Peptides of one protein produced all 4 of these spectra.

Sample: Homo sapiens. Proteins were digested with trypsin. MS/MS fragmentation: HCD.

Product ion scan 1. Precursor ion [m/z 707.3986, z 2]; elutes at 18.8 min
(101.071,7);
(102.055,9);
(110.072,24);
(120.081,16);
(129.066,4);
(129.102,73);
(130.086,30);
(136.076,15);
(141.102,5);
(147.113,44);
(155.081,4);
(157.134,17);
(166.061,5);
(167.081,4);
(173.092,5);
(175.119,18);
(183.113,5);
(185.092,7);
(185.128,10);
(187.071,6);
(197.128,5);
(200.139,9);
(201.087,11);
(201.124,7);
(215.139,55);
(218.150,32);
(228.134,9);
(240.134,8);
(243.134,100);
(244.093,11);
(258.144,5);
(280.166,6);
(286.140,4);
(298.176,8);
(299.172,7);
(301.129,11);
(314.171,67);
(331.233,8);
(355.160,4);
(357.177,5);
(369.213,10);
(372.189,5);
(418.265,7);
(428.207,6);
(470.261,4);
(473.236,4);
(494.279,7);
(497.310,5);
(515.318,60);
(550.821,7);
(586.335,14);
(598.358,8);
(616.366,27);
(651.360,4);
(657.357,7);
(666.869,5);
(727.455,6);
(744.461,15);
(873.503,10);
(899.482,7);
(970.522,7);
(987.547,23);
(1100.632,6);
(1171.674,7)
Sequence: IEALNEKTPSLAK, probability 0.99
Peaks accounted for: b2 243.13 | y1-H2O 129.10 | b3 314.17 | y5 515.32 | a2 215.14 | y1 147.11 | y2 218.15 | y1-NH3 130.09 | y6 616.37 | y9 987.55 | int(AL-CO) 157.13 | y7 744.46 | y11++ 586.34 | int(NE) 244.09 | int(EA) 201.09 | y8 873.50 | int(PSLA) 369.21 | int(AL) 185.13 | imm. E 102.06 | int(LN) 228.13 | y2-H2O 200.14 | int(PSL) 298.18 | int(EK-H2O) 240.13 | y6-H2O 598.36 | y3 331.23 | y9-NH3 970.52 | y2-NH3 201.12 | int(PS) 185.09 | y9++ 494.28 | b8 899.48 | int(ALN) 299.17 | y11 1171.67 | y10++ 550.82 | y4 418.27 | int(PSL-H2O) 280.17 | y10 1100.63 | y5-H2O 497.31 | int(LNE) 357.18 | int(EA-CO) 173.09 | int(EK) 258.14 | int(NEK) 372.19 | int(TPS) 286.14 | int(PS-H2O) 167.08 | int(NEKT) 473.24

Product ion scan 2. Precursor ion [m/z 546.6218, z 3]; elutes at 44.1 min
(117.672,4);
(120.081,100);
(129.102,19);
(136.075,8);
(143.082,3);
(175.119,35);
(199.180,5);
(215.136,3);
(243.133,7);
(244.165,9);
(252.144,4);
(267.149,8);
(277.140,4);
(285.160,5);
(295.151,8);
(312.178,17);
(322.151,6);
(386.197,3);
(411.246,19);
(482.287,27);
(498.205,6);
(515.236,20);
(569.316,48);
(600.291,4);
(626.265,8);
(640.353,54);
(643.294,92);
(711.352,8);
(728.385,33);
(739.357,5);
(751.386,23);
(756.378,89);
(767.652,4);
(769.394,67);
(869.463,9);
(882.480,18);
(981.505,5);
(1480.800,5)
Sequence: (+43.01)-RWEQLLEASAVHR, probability 0.99
Peaks accounted for: b4 643.29 | b5 756.38 | y7 769.39 | y6 640.35 | y5 569.32 | y1 175.12 | a5 728.39 | y4 482.29 | y7-H2O 751.39 | b3 515.24 | y3 411.25 | y8 882.48 | y2 312.18 | b6 869.46 | b4-NH3 626.27 | y2-NH3 295.15 | int(LE) 243.13 | b4++ 322.15 | b3-NH3 498.21 | b5-NH3 739.36 | y5++ 285.16 | b2 386.20

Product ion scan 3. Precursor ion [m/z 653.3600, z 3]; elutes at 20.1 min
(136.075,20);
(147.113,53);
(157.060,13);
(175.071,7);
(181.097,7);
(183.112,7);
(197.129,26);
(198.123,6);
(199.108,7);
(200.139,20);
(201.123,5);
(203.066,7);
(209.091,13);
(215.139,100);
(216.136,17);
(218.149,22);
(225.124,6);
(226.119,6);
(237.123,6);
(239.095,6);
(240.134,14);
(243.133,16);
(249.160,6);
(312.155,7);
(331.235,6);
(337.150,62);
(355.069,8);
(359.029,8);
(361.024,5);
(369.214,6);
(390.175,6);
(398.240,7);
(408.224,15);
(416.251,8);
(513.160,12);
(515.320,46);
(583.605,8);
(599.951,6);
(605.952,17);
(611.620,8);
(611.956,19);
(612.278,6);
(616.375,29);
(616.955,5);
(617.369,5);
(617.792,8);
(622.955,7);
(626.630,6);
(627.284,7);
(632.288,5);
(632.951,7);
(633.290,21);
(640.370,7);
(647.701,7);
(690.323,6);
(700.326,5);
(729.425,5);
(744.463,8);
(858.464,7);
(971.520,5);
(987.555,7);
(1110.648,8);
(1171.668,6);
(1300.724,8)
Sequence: EISSKIEALNEKTPSLAK, probability 0.90
Peaks accounted for: a2 215.14 | y1 147.11 | y5 515.32 | y6 616.38 | y2 218.15 | y2-H2O 200.14 | int(SK) 216.14 | b2 243.13 | int(SS-H2O) 157.06 | y12 1300.72 | y7 744.46 | int(ISSK) 416.25 | b8 858.46 | parent-NH3+++ 647.70 | b3-H2O 312.16 | y9 987.56 | int(TP) 199.11 | int(TP-H2O) 181.10 | int(SS) 175.07 | b6-H2O 640.37 | b2-H2O 225.12 | y11 1171.67 | int(PSLA) 369.21 | y5-H2O++ 249.16 | int(SK-H2O) 198.12 | y3 331.24 | y2-NH3 201.12

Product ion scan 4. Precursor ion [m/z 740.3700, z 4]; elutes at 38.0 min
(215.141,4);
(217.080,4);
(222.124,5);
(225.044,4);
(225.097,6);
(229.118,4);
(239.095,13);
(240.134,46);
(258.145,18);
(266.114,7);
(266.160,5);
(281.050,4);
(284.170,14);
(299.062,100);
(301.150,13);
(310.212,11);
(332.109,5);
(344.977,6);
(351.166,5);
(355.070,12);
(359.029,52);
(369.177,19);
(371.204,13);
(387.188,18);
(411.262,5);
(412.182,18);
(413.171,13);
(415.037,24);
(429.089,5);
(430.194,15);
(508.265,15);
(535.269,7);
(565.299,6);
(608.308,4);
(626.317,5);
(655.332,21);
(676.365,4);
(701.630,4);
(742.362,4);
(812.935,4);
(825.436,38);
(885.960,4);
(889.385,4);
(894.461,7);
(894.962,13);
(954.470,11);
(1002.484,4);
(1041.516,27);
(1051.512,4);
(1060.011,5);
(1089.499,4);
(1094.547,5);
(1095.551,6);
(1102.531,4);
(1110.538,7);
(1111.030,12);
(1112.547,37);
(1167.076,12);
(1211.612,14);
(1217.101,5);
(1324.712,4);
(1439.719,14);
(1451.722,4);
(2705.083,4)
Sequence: (+43.01)-EKEPVLTSEDYGKDLVASEGLFHSHK, probability 0.98
Peaks accounted for: int(KE-H2O) 240.13 | y7 825.44 | y10 1112.55 | y9 1041.52 | y5 655.33 | int(KE) 258.15 | int(VASE) 387.19 | b3-H2O 412.18 | b3 430.19 | y4 508.27 | y13 1439.72 | y11 1211.61 | y2 284.17 | y16++ M+1 894.96 | y3 371.20 | b3-NH3 413.17 | b2 301.15 | y20++ M+1 1111.03 | y21++ 1167.08 | y8 954.47 | int(PVL) 310.21 | y20++ 1110.54 | y16++ 894.46 | int(HS) 225.10 | y10-H2O M+1 1095.55 | b5 626.32 | y10-H2O 1094.55 | b22-H2O++ 1217.10 | int(SED) 332.11 | y19++ 1060.01 | int(PVLT) 411.26 | y2-H2O 266.16 | y12 1324.71 | y19-NH3++ 1051.51 | int(LT) 215.14 | y15++ 812.94 | int(DL) 229.12 | int(SE) 217.08 | y16-NH3++ 885.96 | b5-H2O 608.31

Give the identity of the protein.
Spectrin alpha chain, erythrocytic 1 (SPTA1, P02549).